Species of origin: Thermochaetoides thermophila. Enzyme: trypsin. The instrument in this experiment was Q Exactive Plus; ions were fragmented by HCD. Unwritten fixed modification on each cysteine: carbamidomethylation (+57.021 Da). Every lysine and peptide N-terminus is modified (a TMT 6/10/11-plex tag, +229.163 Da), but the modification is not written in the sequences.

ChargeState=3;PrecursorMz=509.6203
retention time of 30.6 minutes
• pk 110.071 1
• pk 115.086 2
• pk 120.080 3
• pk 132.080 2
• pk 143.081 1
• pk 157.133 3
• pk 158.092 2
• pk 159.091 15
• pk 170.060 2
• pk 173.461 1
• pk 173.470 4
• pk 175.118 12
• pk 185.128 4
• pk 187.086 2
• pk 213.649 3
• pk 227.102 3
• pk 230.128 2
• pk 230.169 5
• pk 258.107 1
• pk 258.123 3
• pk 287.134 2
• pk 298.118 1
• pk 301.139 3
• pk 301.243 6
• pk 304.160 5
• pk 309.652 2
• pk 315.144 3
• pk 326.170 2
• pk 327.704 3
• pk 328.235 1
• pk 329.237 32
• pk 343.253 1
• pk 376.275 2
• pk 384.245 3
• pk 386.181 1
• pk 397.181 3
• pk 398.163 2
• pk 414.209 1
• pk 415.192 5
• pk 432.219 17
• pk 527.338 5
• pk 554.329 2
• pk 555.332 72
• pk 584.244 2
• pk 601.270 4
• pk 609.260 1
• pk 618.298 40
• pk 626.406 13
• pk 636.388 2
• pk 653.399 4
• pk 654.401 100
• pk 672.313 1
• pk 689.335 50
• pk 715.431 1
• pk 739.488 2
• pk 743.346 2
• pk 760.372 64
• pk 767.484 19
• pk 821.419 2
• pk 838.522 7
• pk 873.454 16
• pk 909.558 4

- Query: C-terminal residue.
  Arginine, symbol R.

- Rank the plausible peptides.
  VPEVLAAWQER
P(correct): 99%
Competing matches: -

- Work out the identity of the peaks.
  internal AA-CO 115.086; internal AA 143.081; internal LA-CO 157.133; y1-NH3 158.092; imm W 159.091; y1 175.118; internal LA 185.128; internal PE 227.102; internal AW-CO 230.128; intact tag 230.169; internal QE 258.107; internal AW 258.123; y2-NH3 287.134; y4-NH3²⁺ 301.139; a1 301.243; y2 304.160; y4²⁺ 309.652; internal WQ 315.144; internal PEV 326.170; b1 329.237; internal AWQ 386.181; y3-H2O 414.209; y3-NH3 415.192; y3 432.219; a3 527.338; b3 555.332; y4-NH3 601.270; y4 618.298; a4 626.406; b4-H2O 636.388; b4 654.401; y5-NH3 672.313; y5 689.335; a5 739.488; y6-NH3 743.346; y6 760.372; b5 767.484; b6 838.522; y7 873.454; b7 909.558

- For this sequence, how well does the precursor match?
  The calculated value is m/z 509.6225, and the resulting error is -4.2 ppm.